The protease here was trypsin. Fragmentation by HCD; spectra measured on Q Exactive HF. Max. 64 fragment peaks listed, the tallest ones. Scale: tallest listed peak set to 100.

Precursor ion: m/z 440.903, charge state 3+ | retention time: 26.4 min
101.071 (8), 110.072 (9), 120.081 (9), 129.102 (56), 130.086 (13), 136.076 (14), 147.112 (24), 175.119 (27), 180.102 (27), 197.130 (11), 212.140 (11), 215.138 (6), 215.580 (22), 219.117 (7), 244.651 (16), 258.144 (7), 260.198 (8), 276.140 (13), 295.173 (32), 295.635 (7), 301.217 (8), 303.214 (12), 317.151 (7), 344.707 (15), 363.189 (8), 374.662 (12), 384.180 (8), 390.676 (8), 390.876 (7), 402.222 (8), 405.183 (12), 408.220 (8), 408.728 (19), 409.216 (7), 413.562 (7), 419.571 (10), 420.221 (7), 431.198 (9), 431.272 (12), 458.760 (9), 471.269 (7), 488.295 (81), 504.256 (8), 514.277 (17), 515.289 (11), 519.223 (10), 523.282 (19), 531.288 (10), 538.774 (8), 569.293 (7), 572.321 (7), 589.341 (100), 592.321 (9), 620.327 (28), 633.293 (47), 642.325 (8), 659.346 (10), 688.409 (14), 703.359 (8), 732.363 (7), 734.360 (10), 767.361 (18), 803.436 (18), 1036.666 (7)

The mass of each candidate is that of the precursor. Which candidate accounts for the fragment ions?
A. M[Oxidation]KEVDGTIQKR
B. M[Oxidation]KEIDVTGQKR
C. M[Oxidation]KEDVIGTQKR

Pick B, M[Oxidation]KEIDVTGQKR.

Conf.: confident
Fragment assignments: y5 589.341; y4 488.295; b5 633.293; y5++ 295.173; y1 175.119; y9++ 523.282; y7 803.436; y9-H2O++ 514.277; y4++ 244.651; y6++ 344.707; y6 688.409; b2 276.140; b3 405.183; y2 303.214; y3 431.272; b2-CH4SO 212.140; prec-CH4SO+++ 419.571; y8++ 458.760; y7++ 402.222; imm. Q 101.071; b6 732.363; y5-NH3 572.321; b5-CH4SO 569.293; internal KE 258.144; b5++ 317.151; y4-NH3 471.269